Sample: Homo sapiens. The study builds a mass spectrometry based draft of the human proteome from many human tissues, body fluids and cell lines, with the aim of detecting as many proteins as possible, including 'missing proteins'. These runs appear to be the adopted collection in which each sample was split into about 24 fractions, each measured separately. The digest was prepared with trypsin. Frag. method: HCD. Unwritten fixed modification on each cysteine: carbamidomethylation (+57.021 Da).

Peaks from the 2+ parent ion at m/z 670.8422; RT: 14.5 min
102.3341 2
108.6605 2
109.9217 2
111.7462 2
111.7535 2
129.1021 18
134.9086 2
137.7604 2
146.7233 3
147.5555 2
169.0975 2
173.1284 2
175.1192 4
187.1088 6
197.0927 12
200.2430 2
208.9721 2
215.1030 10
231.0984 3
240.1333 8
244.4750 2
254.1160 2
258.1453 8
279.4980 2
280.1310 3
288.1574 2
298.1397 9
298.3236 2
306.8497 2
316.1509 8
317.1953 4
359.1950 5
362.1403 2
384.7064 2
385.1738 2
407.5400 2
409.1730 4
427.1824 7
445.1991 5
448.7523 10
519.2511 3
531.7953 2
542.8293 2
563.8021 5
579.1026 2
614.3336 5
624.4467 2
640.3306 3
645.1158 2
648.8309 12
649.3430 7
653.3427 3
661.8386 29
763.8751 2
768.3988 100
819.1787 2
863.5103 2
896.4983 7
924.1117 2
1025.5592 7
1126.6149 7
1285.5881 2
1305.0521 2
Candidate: [Acetyl]-TATEKPGPAEAAR (99%)
Modified residues: acetylation on the N-terminus | Molecular formula: C56H93N17O21 | Monoisotopic mass: 1339.6732 Da | Matched intensity: 67% | Protein: NADPH:adrenodoxin oxidoreductase, mitochondrial (FDXR, P22570) | Residues: 283-295 | Organism: Homo sapiens
Interpreted peaks: PA internal (169.0975) | y1 (175.1192) | a2 (187.1088) | b2-H2O (197.0927) | b2 (215.1030) | TE internal (231.0984) | EK-H2O internal (240.1333) | EK internal (258.1453) | a3 (288.1574) | b3-H2O (298.1397) | b3 (316.1509) | y3 (317.1953) | TEK internal (359.1950) | y8 2+ (384.7064) | b4-H2O (427.1824) | b4 (445.1991) | y9 2+ (448.7523) | y11 2+ (563.8021) | y6 (614.3336) | y7-H2O (653.3427) | parent-H2O 2+ (661.8386) | y8 (768.3988) | y9 (896.4983)